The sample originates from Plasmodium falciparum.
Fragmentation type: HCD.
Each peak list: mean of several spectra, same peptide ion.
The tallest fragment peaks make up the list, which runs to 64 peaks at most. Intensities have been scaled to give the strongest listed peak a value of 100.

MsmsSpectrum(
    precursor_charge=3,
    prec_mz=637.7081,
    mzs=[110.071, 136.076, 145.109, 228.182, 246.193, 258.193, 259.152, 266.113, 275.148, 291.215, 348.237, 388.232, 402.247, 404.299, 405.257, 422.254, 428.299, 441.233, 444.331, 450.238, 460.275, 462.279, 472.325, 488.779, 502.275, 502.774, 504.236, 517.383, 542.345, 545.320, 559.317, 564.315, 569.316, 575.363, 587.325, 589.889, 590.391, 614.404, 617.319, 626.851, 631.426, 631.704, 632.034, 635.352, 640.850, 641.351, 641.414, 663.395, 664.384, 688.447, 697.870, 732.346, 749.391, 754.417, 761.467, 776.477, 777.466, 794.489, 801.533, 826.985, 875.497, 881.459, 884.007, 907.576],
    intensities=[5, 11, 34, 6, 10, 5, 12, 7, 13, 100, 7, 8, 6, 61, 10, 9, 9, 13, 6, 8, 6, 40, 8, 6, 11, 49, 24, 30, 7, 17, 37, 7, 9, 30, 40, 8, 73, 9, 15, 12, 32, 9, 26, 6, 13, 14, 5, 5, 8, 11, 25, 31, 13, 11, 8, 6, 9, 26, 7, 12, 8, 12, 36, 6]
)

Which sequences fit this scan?
  [iTRAQ4plex]-NMNIDK[iTRAQ4plex]LYNLIK[iTRAQ4plex], secure

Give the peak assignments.
136.076 = Y immonium; 145.109 = intact tag; 259.152 = b1; 291.215 = y1; 388.232 = internal-DK[iTRAQ4plex]; 404.299 = y2; 502.774 = b6++; 504.236 = b3; 517.383 = y3; 559.317 = b7++; 590.391 = y7++; 614.404 = y4-NH3; 617.319 = b4; 631.426 = y4; 631.704 = prec-H2O+++; 632.034 = prec-NH3+++; 640.850 = b8++; 641.351 = b8++ iso1; 663.395 = internal-K[iTRAQ4plex]LYN; 664.384 = internal-DK[iTRAQ4plex]LY; 697.870 = b9++; 732.346 = b5; 754.417 = b10++; 761.467 = y10++; 777.466 = y5-NH3; 794.489 = y5; 826.985 = y11++; 907.576 = y6